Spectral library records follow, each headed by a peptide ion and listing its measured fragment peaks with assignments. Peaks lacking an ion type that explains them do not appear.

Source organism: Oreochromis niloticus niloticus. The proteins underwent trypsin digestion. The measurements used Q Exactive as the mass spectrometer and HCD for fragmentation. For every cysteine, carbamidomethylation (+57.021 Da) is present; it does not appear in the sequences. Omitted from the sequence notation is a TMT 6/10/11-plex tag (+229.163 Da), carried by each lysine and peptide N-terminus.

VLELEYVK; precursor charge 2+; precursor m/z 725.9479
136.076	8 (immonium Y)
230.170	100 (intact tag)
301.243	23 (a1)
329.238	33 (b1)
376.275	41 (y1)
442.322	14 (b2)
475.344	12 (y2)
571.364	23 (b3)
638.407	14 (y3)
684.449	10 (b4)
767.449	10 (y4)
813.491	18 (b5)
880.534	9 (y5)
976.552	14 (b6)
1009.574	8 (y6)
1075.623	5 (b7)
1122.661	11 (y7)
How sure: very strong, 99%

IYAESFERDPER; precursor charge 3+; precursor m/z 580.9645
102.055	16 (immonium E)
112.087	9 (immonium R-NH3)
120.081	33 (immonium F)
136.076	65 (immonium Y)
158.093	9 (y1-NH3)
175.119	81 (y1)
227.103	5 (PE internal)
230.170	36 (intact tag)
315.260	8 (a1)
336.675	8 (y5(2+))
343.255	15 (b1)
383.204	6 (y3-H2O)
384.188	6 (y3-NH3)
401.215	100 (y3)
506.319	14 (b2)
518.250	7 (y8(2+))
577.356	14 (b3)
613.327	5 (b8(2+))
670.839	43 (b9(2+))
706.399	15 (b4)
783.887	8 (b11(2+))
793.433	6 (b5)
How sure: very strong, 99%

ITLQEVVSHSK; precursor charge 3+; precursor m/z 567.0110
101.071	15 (immonium Q)
102.055	57 (immonium E)
110.072	87 (immonium H)
230.170	100 (intact tag)
300.687	15 (y3(2+))
315.260	13 (a1)
343.255	23 (b1)
344.203	15 (y4(2+))
376.276	61 (y1)
444.303	15 (b2)
463.309	51 (y2)
557.387	22 (b3)
600.368	17 (y3)
685.447	23 (b4)
687.401	28 (y4)
786.469	13 (y5)
814.489	46 (b5)
913.558	17 (b6)
How sure: very strong, 99%